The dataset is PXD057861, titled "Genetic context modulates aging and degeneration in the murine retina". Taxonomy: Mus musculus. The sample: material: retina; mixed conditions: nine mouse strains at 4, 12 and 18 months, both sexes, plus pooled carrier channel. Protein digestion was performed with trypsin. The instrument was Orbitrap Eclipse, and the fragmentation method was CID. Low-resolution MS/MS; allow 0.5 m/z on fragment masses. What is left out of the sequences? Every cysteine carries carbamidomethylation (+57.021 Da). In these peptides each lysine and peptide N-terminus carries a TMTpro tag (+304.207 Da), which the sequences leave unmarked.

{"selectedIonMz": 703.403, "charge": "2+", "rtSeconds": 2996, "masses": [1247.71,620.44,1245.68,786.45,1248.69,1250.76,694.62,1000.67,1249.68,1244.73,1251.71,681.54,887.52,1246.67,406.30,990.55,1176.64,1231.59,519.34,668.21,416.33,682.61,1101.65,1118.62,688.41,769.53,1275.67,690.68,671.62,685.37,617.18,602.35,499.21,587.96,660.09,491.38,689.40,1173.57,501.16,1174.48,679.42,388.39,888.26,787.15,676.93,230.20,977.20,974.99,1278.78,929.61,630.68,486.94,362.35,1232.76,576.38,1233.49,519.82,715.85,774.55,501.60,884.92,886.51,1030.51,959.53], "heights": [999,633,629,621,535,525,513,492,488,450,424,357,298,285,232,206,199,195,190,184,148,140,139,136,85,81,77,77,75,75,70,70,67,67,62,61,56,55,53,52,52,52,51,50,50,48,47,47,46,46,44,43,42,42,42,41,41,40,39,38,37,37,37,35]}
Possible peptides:
- TITPGSEQIR (99%)
Mods: only the fixed ones
Formula: C54[13C]7H105N15[15N]2O20
Monoisotopic mass: 1404.7897 Da
Backbone bonds with an ion: 7 of 9
Protein's organism: Mus musculus
Peptide ends: one end was not made by the enzyme
Matched peaks: 406.30 -> b1, 416.33 -> y3, 491.38 -> a2, 519.34 -> b2, 602.35 -> b3-H2O, 620.44 -> b3, 694.62 -> precursor-H2O++, 774.55 -> b5, 786.45 -> y7, 887.52 -> y8, 990.55 -> b7, 1000.67 -> y9, 1101.65 -> b8-NH3, 1118.62 -> b8, 1231.59 -> b9, 1232.76 -> b9 iso1